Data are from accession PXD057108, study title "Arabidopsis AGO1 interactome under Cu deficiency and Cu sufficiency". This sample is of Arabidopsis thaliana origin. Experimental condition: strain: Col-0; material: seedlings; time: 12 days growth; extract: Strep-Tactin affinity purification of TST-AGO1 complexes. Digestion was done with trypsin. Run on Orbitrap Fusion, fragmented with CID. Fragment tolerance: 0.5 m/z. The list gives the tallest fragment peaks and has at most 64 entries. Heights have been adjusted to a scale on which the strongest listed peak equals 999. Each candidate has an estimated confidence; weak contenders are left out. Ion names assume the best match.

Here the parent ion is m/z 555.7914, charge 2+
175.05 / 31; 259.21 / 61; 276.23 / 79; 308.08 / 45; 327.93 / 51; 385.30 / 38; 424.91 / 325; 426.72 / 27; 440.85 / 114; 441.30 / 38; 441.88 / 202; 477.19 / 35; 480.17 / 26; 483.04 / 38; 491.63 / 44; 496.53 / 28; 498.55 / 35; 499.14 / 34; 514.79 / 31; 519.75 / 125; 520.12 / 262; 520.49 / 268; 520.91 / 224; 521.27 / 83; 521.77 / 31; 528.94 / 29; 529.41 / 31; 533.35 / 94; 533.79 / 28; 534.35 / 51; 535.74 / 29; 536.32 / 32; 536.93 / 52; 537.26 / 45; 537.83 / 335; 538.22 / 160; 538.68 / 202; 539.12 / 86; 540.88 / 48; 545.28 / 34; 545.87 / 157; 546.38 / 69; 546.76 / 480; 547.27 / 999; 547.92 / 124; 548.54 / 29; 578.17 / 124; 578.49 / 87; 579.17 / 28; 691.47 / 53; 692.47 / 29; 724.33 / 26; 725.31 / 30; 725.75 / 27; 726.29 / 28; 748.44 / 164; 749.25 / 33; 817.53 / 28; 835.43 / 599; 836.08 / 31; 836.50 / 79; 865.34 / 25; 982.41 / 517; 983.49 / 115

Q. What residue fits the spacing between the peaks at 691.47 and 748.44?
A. The match is glycine (G): gap 56.97, residue mass 57.02.

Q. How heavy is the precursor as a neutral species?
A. 1109.568 Da [(m/z − 1.00728) × 2].

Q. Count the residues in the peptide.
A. Number of residues: 10.

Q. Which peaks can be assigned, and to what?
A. y1 +R at 175.05, y4 +QMS at 521.27, y5 +G at 578.17, y6 +L at 691.47, y7 +G at 748.44, y8 +S at 835.43, y9 +F at 982.41, b2 +KF at 276.23, b5 +SGL at 533.35, b2-NH3 at 259.21, p-H2O++ at 547.27, y6 isotope at 692.47, y7 isotope at 749.25, y9 isotope at 983.49

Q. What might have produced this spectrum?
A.
#1 KFSGLGQMSR (0.99)

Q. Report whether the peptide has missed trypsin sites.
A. Missed cleavage count: 1; located after K1.

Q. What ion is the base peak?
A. That peak, m/z 547.27, is p-H2O++: the whole peptide after loss of water.

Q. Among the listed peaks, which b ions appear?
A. b2 and b5.

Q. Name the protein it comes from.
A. Protein HIGH CHLOROPHYLL FLUORESCENCE PHENOTYPE 173, chloroplastic (HCF173, Q8W4D6), residues 123 to 132; number of other genes with the same peptide: 3.